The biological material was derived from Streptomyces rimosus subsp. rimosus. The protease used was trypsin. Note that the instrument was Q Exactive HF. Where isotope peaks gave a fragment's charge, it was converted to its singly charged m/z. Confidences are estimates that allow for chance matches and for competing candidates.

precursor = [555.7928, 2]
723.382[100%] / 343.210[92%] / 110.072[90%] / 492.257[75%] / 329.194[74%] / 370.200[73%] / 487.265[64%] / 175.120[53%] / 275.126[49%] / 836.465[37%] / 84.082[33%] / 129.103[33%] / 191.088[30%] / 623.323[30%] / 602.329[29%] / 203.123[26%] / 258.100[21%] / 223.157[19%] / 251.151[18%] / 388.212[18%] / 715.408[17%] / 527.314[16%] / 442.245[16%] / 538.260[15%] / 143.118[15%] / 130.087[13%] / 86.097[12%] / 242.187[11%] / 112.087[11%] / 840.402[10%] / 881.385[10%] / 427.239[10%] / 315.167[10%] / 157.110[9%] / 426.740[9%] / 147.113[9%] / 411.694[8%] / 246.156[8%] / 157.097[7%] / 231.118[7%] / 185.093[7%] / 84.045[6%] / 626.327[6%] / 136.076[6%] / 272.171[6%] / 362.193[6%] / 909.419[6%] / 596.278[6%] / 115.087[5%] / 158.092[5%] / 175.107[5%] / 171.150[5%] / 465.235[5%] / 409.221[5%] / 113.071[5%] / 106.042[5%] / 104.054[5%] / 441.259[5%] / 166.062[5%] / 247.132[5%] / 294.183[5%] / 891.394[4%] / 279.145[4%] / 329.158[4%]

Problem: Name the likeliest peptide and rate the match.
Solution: HHLPPADPAR, 99%

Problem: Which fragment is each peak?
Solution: Imm-L/I 86.097 | Imm-H 110.072 | Imm-R-NH3 112.087 | y1-H2O 157.110 | y1-NH3 158.092 | y1 175.120 | int. HL-CO 223.157 | y2 246.156 | a2 247.132 | int. HL 251.151 | b2 275.126 | y3 343.210 | y7^2+ 362.193 | b3-H2O 370.200 | b3 388.212 | y9^2+ 487.265 | y6 626.327 | y7 723.382 | y8 836.465

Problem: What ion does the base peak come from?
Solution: Ion: y7. m/z: 723.382. Corresponds to the last 7 residues (PPADPAR), charge 1+.

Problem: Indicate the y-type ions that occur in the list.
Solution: y1, y2, y3, y6, y7, y8 and y9.